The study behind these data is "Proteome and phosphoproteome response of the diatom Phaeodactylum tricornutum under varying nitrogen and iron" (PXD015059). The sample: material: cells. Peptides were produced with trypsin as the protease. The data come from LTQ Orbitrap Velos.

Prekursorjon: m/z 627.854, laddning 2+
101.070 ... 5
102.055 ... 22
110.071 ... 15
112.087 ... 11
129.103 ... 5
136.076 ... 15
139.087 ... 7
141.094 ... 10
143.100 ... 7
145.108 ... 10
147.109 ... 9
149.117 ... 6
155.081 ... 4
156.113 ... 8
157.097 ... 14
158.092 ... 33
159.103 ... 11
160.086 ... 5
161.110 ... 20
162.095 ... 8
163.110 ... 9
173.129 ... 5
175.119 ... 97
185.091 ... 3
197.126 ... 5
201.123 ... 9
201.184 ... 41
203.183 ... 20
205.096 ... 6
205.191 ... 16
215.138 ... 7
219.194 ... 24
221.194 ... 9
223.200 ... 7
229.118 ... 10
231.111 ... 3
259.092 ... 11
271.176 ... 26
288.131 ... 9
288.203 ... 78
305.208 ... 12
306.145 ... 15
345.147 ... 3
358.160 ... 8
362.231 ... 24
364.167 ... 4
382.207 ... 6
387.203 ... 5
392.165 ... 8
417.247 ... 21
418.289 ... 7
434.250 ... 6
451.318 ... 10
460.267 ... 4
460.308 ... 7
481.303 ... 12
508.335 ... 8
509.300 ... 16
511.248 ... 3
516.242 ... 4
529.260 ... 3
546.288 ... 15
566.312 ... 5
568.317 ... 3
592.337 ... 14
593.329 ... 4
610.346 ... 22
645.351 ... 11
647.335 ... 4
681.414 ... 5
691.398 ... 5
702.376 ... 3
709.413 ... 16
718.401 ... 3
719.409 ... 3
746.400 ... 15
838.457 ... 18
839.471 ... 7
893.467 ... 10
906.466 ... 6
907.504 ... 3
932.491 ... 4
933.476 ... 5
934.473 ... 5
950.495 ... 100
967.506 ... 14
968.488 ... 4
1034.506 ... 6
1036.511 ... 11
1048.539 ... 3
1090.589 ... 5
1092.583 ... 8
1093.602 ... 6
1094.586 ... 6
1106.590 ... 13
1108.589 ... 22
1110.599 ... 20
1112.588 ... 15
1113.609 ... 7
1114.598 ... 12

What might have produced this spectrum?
{"(itraq8)-GFTVEELR": 0.99}

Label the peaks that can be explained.
  175.119 y_1
  288.203 y_2
  158.092 y_1-NH3
  271.176 y_2-NH3
  362.231 b_1
  610.346 b_3
  102.055 immonium E
  417.247 y_3
  838.457 b_5
  509.300 b_2
  709.413 b_4
  546.288 y_4
  746.400 y_6
  592.337 b_3-H2O
  967.506 b_6
  481.303 a_2
  645.351 y_5
  112.087 immonium R-NH3
  893.467 y_7
  358.160 int. VEE
  691.398 b_4-H2O
  529.260 y_4-NH3